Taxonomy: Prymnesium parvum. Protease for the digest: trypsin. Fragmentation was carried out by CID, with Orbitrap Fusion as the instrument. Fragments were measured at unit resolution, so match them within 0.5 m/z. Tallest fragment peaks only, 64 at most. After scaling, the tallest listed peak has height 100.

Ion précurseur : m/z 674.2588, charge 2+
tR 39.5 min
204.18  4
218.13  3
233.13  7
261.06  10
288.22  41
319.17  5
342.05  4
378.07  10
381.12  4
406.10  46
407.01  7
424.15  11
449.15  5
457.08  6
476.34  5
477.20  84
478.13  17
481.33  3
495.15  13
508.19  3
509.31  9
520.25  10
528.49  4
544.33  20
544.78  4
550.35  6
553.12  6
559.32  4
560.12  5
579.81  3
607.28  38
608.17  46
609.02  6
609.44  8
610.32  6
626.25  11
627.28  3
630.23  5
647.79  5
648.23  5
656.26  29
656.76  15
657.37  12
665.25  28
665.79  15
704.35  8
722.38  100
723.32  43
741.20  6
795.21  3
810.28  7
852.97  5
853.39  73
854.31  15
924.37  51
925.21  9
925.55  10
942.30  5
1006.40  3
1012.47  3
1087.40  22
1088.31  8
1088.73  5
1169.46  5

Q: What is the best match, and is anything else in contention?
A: EMYAMDSNSDGK
Estimated probability: 0.99

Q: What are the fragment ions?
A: [(204.18, "y2+"), (233.13, "a2+"), (261.06, "b2+"), (319.17, "y3+"), (406.10, "y4+ or b3-H2O+"), (424.15, "b3+"), (477.20, "b4-H2O+"), (478.13, "b4-H2O+ isotope"), (495.15, "b4+"), (520.25, "y5+"), (544.33, "y10++"), (607.28, "y6+"), (608.17, "b5-H2O+"), (609.02, "b5-H2O+ isotope"), (626.25, "b5+"), (627.28, "b5+ isotope"), (665.25, "prec-H2O++"), (704.35, "y7-H2O+"), (722.38, "y7+"), (723.32, "y7+ isotope"), (741.20, "b6+"), (810.28, "b7-H2O+"), (853.39, "y8+"), (854.31, "y8+ isotope"), (924.37, "y9+"), (925.21, "y9+ isotope"), (942.30, "b8+"), (1012.47, "b9-NH3+"), (1087.40, "y10+"), (1088.31, "y10+ isotope")]

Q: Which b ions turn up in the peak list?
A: b2, b3, b4, b5, b6 and b8.

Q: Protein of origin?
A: EF-hand domain-containing protein (AB1Y20_005069, A0AB34J298), residues 331 to 342.

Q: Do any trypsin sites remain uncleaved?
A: No.

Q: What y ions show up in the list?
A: y2, y3, y5, y6, y7, y8, y9 and y10.